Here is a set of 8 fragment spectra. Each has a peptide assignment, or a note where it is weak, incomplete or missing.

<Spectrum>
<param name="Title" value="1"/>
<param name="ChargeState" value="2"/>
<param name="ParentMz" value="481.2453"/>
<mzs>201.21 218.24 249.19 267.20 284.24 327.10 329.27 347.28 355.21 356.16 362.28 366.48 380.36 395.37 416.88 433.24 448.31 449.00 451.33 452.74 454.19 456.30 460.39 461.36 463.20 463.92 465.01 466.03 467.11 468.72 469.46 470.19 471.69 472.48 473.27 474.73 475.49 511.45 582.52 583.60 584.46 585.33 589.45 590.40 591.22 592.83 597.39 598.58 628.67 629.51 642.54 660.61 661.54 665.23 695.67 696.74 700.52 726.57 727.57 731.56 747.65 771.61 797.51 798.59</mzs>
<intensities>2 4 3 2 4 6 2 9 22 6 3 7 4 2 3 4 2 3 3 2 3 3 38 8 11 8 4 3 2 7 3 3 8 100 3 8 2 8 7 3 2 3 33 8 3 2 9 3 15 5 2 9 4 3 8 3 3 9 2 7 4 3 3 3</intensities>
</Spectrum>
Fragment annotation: {"201.21": "y2-NH3", "218.24": "y2", "284.24": "b3-H2O", "329.27": "y3-H2O", "347.28": "y3", "355.21": "b4-H2O", "356.16": "b4-H2O M+1", "460.39": "y4", "461.36": "y4 M+1", "472.48": "prec-H2O++", "589.45": "y5", "590.40": "y5 M+1", "597.39": "b6-H2O", "598.58": "b6-H2O M+1", "642.54": "y6-H2O", "660.61": "y6", "661.54": "y6 M+1", "726.57": "b7-H2O", "727.57": "b7-H2O M+1", "731.56": "y7", "797.51": "b8-H2O"}
Match: ETAAELEAK, 0.98
Mass error: -0.4 ppm
Stretches of unproven order: E1-T2, A8-K9

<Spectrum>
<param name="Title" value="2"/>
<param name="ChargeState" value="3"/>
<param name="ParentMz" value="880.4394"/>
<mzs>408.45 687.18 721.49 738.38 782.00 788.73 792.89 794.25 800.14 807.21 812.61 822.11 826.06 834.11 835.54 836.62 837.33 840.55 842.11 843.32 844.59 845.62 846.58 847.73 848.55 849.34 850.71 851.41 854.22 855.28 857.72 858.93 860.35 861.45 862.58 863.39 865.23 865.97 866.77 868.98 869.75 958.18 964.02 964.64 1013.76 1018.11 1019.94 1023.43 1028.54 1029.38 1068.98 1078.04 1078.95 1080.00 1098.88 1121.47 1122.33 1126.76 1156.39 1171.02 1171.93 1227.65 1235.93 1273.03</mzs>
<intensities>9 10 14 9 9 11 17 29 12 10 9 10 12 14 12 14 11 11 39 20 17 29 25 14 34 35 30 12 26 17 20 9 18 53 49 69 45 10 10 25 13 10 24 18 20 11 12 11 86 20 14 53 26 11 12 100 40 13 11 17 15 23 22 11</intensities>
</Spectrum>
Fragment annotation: none
Match: unassigned

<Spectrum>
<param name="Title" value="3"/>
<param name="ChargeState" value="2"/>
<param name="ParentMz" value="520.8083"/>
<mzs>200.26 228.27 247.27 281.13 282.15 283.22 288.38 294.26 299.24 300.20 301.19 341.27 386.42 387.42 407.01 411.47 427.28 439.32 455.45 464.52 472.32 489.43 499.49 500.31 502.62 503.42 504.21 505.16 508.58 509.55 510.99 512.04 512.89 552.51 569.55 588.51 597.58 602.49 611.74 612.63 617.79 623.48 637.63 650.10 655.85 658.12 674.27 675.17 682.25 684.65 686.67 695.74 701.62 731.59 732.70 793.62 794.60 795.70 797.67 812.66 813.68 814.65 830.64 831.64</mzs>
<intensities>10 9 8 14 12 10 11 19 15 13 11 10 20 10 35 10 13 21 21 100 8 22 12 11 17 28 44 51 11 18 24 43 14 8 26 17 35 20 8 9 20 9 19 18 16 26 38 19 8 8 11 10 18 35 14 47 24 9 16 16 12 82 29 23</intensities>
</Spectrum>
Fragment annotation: {"288.38": "y2", "439.32": "b4", "464.52": "y8++", "489.43": "y4", "512.04": "prec-H2O++", "552.51": "b5", "602.49": "y5", "731.59": "y6", "732.70": "y6 M+1", "830.64": "y7"}
Match: LPVELSNLR, 0.75

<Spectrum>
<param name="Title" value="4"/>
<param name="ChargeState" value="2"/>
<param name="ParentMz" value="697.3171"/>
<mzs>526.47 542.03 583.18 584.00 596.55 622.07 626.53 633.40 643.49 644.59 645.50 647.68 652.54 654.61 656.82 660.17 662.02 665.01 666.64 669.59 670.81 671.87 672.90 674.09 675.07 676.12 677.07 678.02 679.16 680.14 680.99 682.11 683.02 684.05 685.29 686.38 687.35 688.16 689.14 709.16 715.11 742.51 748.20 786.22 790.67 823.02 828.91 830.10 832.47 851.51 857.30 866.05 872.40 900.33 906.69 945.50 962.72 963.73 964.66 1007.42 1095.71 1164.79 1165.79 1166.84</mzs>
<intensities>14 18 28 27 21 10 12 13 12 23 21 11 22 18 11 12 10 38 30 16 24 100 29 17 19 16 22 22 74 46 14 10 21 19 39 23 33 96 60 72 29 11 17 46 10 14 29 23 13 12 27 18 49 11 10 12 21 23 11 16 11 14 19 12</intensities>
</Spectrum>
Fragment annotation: none
Match: unknown

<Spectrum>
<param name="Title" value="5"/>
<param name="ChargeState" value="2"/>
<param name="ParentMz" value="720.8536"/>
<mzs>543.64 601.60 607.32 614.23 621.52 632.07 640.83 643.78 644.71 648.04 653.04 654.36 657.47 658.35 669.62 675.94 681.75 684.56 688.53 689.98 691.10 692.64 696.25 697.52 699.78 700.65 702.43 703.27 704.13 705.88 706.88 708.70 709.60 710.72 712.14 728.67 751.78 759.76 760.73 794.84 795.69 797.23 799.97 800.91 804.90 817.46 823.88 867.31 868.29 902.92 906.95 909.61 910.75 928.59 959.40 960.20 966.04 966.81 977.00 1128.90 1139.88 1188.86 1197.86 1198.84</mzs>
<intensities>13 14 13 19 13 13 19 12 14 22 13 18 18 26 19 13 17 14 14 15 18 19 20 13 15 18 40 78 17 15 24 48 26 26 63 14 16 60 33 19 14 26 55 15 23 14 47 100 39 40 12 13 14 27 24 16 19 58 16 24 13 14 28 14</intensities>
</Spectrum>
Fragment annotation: none
Match: none found

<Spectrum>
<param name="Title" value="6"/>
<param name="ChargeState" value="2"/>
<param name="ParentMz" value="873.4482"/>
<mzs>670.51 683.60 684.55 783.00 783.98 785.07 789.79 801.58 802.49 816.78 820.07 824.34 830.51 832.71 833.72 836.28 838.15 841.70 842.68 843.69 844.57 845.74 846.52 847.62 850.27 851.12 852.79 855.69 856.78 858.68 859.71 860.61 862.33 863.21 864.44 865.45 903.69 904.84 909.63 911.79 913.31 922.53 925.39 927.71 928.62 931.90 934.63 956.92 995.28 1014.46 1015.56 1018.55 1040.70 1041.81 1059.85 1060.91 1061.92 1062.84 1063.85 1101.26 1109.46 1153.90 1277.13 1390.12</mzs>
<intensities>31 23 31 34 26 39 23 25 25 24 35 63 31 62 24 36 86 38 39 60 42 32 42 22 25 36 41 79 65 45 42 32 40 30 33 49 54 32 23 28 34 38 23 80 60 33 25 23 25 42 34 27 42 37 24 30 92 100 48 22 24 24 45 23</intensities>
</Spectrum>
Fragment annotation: {"670.51": "y6", "801.58": "b7-H2O", "864.44": "prec-H2O++", "927.71": "y9", "928.62": "y9 M+1", "1040.70": "y10"}
Match: TVDNYLLGSIFSGFGR, 0.55

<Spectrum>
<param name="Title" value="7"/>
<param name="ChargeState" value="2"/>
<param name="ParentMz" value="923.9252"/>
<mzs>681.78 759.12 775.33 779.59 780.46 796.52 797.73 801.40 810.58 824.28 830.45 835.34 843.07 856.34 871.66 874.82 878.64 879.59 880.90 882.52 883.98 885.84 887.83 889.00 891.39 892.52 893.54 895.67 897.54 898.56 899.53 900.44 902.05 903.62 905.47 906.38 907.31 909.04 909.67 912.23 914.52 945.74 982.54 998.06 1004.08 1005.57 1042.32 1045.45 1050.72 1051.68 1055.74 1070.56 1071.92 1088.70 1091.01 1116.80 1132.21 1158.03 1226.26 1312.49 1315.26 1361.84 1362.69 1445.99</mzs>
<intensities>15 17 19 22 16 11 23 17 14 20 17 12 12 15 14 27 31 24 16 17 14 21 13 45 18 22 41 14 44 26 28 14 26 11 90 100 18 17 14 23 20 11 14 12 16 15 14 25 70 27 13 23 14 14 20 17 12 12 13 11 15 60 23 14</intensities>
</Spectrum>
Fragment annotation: none
Match: no peptide assigned

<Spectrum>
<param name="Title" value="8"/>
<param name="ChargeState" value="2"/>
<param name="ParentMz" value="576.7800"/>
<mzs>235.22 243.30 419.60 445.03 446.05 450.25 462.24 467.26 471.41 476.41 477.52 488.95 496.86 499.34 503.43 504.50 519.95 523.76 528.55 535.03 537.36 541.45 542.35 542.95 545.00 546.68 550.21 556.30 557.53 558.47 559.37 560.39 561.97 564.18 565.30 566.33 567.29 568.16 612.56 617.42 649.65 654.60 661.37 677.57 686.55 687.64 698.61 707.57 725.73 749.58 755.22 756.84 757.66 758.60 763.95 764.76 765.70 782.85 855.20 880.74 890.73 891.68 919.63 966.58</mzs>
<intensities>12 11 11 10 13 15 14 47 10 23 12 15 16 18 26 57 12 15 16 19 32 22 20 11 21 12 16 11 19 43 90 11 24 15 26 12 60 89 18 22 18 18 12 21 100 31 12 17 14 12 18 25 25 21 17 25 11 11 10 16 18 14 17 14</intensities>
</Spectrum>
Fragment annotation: {"235.22": "a2", "446.05": "y8++", "467.26": "b4", "476.41": "y4", "564.18": "b5", "568.16": "prec-H2O++", "677.57": "b6", "686.55": "y6", "687.64": "y6 M+1", "890.73": "y8"}
Match: DFGM[Oxidation]PIGPFR, 0.30

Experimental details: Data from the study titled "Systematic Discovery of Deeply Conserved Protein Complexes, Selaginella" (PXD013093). Biological source: Selaginella moellendorffii. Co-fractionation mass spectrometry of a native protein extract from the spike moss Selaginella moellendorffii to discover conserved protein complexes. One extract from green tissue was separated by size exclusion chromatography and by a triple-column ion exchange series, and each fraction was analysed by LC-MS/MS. Digestion enzyme: trypsin. Acquired on Orbitrap Fusion Lumos. Fragment m/z values are accurate only to about 0.5.